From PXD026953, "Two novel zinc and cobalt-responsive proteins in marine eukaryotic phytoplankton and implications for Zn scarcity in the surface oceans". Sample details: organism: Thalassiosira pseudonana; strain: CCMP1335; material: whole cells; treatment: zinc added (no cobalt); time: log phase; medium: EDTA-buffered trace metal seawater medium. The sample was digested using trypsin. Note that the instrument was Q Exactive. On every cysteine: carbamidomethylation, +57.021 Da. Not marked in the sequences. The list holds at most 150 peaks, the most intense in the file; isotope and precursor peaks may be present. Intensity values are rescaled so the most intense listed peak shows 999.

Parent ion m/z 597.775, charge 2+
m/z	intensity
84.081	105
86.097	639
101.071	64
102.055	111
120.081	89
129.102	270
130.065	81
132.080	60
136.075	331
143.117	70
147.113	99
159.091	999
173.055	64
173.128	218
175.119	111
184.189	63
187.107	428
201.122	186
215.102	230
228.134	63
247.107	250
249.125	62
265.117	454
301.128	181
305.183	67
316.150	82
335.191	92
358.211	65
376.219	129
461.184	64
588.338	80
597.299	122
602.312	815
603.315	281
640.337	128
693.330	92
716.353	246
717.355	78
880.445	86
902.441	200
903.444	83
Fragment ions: {"147.113": "y1", "305.183": "y3", "376.219": "y4", "602.312": "y6", "716.353": "y7", "902.441": "y8", "129.102": "y1-18", "187.107": "y2-17", "358.211": "y4-18", "461.184": "b3-18", "102.055": "a1", "265.117": "a2", "301.128": "int(WN)", "84.081": "immonium K-17", "136.075": "immonium Y", "159.091": "immonium W", "603.315": "y6 13C", "717.355": "y7 13C", "903.444": "y8 13C"}
Candidate sequences: {"EYWNPEATGK": 0.99}
Modifications: none
Neutral mass: 1193.535 Da
Order taken from the database: E1-Y2, P5-E6, T8-G9